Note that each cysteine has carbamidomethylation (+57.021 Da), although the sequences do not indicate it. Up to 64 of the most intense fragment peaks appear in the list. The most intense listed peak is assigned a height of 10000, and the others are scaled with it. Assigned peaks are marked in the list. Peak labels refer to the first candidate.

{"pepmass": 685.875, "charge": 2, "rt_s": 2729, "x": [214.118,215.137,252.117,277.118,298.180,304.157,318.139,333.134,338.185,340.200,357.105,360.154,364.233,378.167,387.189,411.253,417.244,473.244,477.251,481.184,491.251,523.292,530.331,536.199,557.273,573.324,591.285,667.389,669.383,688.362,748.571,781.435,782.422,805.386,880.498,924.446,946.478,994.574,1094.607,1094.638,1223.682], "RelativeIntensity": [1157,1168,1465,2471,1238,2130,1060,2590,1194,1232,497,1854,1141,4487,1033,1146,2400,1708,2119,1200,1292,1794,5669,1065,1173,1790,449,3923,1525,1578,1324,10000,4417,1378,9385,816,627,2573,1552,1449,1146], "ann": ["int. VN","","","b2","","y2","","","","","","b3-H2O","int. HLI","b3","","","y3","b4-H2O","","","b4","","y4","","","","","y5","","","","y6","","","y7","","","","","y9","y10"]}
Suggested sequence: FETLVNHLIER
P(correct): 99%
Mods: none | Monoisotopic mass: 1369.7354 Da | Intensity explained: 57% | Bond coverage: 9 of 10 | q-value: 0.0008 | Measured neutral mass: 1369.735 Da | Order not shown by the fragments: E10-R11

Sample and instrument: Source organism: Arabidopsis thaliana. Conditions of this sample: extract: IgG bead affinity purification, in-gel tryptic digest. The digestion used trypsin. Acquisition was done on maXis.